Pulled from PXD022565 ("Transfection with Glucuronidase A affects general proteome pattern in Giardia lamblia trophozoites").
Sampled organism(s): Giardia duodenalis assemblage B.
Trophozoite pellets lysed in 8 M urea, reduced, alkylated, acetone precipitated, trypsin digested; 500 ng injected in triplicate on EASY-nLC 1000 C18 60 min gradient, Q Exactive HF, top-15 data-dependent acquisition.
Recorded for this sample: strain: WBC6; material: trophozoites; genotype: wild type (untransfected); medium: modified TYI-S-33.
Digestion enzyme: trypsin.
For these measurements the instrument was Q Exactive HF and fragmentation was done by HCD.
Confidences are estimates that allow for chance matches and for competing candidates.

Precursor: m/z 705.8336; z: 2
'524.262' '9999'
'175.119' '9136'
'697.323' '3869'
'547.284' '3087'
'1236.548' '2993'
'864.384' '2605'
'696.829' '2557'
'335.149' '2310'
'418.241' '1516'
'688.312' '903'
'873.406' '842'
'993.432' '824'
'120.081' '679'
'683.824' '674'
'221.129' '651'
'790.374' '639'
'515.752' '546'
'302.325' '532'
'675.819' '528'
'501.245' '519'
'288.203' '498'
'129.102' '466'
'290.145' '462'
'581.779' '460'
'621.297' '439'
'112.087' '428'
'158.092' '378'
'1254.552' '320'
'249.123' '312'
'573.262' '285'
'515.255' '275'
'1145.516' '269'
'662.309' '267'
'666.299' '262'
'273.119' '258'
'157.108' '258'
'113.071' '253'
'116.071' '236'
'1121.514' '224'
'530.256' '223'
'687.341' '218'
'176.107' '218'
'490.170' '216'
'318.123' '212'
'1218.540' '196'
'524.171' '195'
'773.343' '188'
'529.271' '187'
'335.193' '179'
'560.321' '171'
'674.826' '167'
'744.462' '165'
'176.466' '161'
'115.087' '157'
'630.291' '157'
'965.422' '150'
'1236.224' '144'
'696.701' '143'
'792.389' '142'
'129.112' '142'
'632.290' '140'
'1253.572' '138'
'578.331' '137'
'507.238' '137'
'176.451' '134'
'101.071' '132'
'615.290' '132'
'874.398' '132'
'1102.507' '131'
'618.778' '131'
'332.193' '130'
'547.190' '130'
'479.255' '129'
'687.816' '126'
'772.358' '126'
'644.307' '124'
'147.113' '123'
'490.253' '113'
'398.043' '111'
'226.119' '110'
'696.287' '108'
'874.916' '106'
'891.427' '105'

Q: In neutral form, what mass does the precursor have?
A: 1409.653 Da, calculated as (m/z − 1.00728) × 2.

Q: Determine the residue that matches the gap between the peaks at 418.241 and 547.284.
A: The observed gap, 129.043, agrees with the residue mass of glutamate (E), 129.043.

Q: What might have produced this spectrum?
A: FTDTRQDEKDR (confidence 99%)

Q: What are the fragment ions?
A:
175.119: y1
290.145: y2
418.241: y3
547.284: y4
662.309: y5
790.374: y6
524.262: y8^2+
581.779: y9^2+
249.123: b2
621.297: b5
864.384: b7
993.432: b8
1121.514: b9
1236.548: b10
618.778: b10^2+
157.108: y1-H2O
158.092: y1-NH3
273.119: y2-NH3
529.271: y4-H2O
530.256: y4-NH3
644.307: y5-H2O
772.358: y6-H2O
773.343: y6-NH3
515.255: y8-H2O^2+
515.752: y8-NH3^2+
1145.516: y9-NH3
573.262: y9-NH3^2+
1218.540: b10-H2O
221.129: a2
696.829: p-H2O^2+
697.323: p-NH3^2+
501.245: internal-DTRQ
101.071: Imm-Q
112.087: Imm-R-NH3
120.081: Imm-F
129.112: Imm-R

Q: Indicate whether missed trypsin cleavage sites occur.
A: 2 (after R5 and K9).